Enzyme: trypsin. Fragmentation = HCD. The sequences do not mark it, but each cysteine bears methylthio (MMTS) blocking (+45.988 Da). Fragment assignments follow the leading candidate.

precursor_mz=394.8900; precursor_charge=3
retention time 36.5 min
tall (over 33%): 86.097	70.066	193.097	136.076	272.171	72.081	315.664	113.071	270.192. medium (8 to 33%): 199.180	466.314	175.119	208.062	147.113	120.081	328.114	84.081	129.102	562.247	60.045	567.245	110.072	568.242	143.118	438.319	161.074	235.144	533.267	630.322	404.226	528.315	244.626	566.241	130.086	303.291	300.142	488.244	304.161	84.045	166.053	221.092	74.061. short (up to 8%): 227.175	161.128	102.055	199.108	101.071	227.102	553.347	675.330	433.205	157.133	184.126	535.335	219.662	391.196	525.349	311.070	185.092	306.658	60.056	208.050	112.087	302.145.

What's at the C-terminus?
The residue is arginine (R).

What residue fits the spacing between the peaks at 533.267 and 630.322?
The distance between the peaks is 97.055, which fits the residue mass of proline (P), 97.053.

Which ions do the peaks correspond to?
y1	175.119
y3	404.226
y4	533.267
y5	630.322
y5++	315.664
b2	270.192
b3++	184.126
b4	466.314
b5	553.347
y5-H2O++	306.658
b5-H2O	535.335
a4	438.319
a5	525.349
imm S	60.045
imm P	70.066
imm V	72.081
imm T	74.061
imm E-H2O	84.045
imm L/I	86.097
imm Q	101.071
imm E	102.055
imm R-NH3	112.087

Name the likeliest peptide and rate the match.
RIPVSPEQTR (confidence 99%)

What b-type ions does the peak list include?
b2, b3, b4 and b5.